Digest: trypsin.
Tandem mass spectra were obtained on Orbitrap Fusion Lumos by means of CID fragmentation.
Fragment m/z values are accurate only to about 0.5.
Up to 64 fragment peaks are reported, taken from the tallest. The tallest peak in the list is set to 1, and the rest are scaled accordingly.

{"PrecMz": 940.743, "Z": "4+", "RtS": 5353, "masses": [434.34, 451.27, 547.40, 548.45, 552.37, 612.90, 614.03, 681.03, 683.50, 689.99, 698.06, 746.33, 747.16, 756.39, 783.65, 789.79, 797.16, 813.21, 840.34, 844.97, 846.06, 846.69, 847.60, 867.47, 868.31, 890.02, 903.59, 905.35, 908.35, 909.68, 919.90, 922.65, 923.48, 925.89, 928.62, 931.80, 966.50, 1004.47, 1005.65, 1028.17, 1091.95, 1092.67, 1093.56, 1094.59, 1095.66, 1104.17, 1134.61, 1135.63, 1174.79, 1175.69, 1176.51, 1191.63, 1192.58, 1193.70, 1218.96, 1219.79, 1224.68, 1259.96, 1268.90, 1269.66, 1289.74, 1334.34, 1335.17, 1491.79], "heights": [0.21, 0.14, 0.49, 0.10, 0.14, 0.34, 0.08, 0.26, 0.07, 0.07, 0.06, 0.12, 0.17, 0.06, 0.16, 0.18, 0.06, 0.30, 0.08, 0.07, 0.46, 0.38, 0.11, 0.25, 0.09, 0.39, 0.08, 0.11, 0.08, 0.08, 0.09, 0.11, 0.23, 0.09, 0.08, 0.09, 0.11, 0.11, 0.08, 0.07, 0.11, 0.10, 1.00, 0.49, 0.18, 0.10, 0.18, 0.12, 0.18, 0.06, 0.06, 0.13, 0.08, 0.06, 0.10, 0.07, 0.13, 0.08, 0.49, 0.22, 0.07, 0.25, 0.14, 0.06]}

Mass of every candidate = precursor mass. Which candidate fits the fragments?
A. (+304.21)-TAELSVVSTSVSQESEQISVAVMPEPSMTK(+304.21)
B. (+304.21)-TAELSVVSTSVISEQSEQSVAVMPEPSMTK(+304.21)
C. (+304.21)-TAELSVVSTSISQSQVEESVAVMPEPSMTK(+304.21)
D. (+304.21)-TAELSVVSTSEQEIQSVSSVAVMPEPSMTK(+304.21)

B, which is (+304.21)-TAELSVVSTSVISEQSEQSVAVMPEPSMTK(+304.21). Matched b and y ions by option: 18 for A, 20 for B, 17 for C and 17 for D.

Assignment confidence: 99%
Fragment ions: y7 (1093.56); y7++ (547.40); b22++ (1268.90); y7 M+1 (1094.59); y8++ (612.90); b23++ (1334.34); y5 (867.47); y5++ or y1-NH3 (434.34); b20-H2O++ or b9-H2O (1174.79); y1 (451.27); y2 (552.37); y19++ (1191.63); y8 (1224.68); b7 (1004.47); b6 (905.35); b21++ (1218.96); y5 M+1 (868.31); b15-H2O++ (909.68); b7 M+1 (1005.65); y3 (683.50); b11++ (689.99); b12 (1491.79); y10++ (698.06)